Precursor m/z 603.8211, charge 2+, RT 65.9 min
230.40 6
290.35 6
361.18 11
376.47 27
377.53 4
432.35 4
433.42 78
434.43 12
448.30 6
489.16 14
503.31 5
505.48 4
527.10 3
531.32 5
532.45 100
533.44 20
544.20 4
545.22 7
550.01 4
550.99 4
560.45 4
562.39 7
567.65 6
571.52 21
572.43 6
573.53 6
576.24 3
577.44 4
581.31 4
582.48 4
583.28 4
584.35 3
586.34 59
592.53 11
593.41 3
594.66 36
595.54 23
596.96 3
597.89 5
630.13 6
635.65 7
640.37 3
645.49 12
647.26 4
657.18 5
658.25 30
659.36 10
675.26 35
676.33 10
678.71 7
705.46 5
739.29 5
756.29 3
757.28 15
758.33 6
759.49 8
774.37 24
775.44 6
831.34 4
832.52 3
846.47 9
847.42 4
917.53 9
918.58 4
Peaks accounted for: y1 376.47, y2 433.42, y3 532.45, y4 645.49, y5 759.49, y6 846.47, y7 917.53, b3 361.18, b4 448.30, b6 675.26, b7 774.37, b8 831.34, b5-H2O 544.20, b5-NH3 545.22, b6-NH3 658.25, b7-H2O 756.29, b7-NH3 757.28, p-H2O^2+ 594.66, y1 iso1 377.53, y2 iso1 434.43, y3 iso1 533.44, b6-NH3 iso1 659.36, b6 iso1 676.33, b7-NH3 iso1 758.33, b7 iso1 775.44, y6 iso1 847.42, y7 iso1 918.58
Shortlist:
- C[+57.0215]EASNIVGK[+229.1629] [firm]
Modifications: carbamidomethylation on C1 and a TMT 6/10/11-plex tag on K9
Mass error: -0.1 ppm
Share of listed intensity explained: 64%
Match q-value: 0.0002
Protein's organism: Mus musculus
Order not shown by the fragments: C1-E2

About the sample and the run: Sample from Mus musculus. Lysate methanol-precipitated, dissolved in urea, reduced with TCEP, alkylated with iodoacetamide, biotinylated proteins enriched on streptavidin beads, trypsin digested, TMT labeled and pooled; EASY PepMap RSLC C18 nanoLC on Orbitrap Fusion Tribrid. Sample details: strain: C2C12; material: myoblast cells; treatment: APEX-galectin-1 proximity labeling; extract: streptavidin enrichment of biotinylated proteins. The digest was prepared with trypsin. Mass spectrometer Orbitrap Fusion, fragmentation CID. The fragment scans are low resolution (about ±0.5 m/z).